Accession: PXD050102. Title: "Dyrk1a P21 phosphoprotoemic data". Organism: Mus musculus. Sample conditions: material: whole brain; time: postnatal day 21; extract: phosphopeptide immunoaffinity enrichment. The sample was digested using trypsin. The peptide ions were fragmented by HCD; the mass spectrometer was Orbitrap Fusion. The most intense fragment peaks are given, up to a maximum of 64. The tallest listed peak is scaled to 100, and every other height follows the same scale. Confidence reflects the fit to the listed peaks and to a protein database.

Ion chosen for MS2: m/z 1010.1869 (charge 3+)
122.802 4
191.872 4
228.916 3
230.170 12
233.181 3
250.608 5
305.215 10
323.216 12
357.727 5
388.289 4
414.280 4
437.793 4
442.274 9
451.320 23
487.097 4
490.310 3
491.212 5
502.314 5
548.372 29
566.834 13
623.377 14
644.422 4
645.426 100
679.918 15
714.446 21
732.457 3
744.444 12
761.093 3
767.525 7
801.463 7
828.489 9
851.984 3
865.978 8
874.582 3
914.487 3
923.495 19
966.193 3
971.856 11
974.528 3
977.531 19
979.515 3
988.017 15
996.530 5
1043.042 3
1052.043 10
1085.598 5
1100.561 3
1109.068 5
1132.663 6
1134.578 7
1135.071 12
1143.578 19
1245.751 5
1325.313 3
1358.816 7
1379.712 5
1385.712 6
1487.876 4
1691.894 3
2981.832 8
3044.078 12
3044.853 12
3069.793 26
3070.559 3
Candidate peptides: {"(+304.21)-HK(+304.21)EELLENEDEQNS(+79.97)PPK(+304.21)": 0.99}
PTMs: a TMTpro tag on the N-terminus, a TMTpro tag on K2, phosphorylation on S14 and a TMTpro tag on K17; Monoisotopic mass: 3027.5372 Da; From protein: Sister chromatid cohesion protein PDS5 homolog B (Pds5b, Q4VA53); Position in protein: 1268-1284; Measured neutral mass: 3027.539 Da
Matched peaks:
- 645.426: y3+
- 548.372: y2+
- 451.320: y1+
- 714.446: y4-H3PO4+
- 923.495: b10++
- 1143.578: b14-H3PO4++
- 977.531: precursor-H3PO4+++
- 679.918: b6++
- 988.017: b11++
- 623.377: b5++
- 566.834: b4++
- 323.216: y3++
- 744.444: b7++
- 1052.043: b12++
- 305.215: whole tag
- 828.489: y5-H3PO4+
- 442.274: b1+
- 865.978: b9++
- 801.463: b8++
- 1132.663: b4+
- 502.314: b3++
- 357.727: y4-H3PO4++
- 1109.068: b13++
- 1245.751: b5+
- 1085.598: y7-H3PO4+
- 1487.876: b7+
- 437.793: b2++
- 414.280: a1+
- 1043.042: b12-H2O++
- 1100.561: b13-NH3++
- 914.487: b10-H2O++
- 874.582: b2+